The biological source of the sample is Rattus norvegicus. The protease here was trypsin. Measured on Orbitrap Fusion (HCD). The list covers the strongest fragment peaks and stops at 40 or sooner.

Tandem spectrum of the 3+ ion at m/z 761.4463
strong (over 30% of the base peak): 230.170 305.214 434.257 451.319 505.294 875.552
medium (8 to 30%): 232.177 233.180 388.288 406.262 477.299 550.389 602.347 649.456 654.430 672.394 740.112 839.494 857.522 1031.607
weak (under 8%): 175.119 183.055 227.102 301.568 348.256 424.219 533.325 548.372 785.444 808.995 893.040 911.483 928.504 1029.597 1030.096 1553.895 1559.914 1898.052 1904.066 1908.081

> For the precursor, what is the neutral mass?
Neutral mass: 2281.317 Da; formula: (m/z − 1.00728) × 3.

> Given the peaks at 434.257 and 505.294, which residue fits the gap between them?
Here the gap is 71.037, a match for alanine (A) with its residue mass of 71.037.

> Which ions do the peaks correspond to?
{"y1 +K(tmtpro)": 451.319, "y2 +V": 550.389, "y3 +V": 649.456, "y5 +PE": 875.552, "y6^2+ +K(tmtpro)": 654.430, "b1 +(tmtpro)-E": 434.257, "b2 +A": 505.294, "b3 +P": 602.347, "b6-64": 911.483, "a1": 406.262, "a2": 477.299, "parent-64^3+": 740.112, "internal PE": 227.102, "intact tag": 305.214}

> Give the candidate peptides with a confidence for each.
(tmtpro)-EAPPM(ox)EK(tmtpro)PEVVK(tmtpro) [0.99]

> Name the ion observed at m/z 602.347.
The peak at m/z 602.347 comes from b3, that is, the first 3 residues (EAP), charge 1+.

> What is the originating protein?
Small ribosomal subunit protein uS19 (Rps15, P62845), residues 66 to 77 (other genes whose proteins hold it: 1).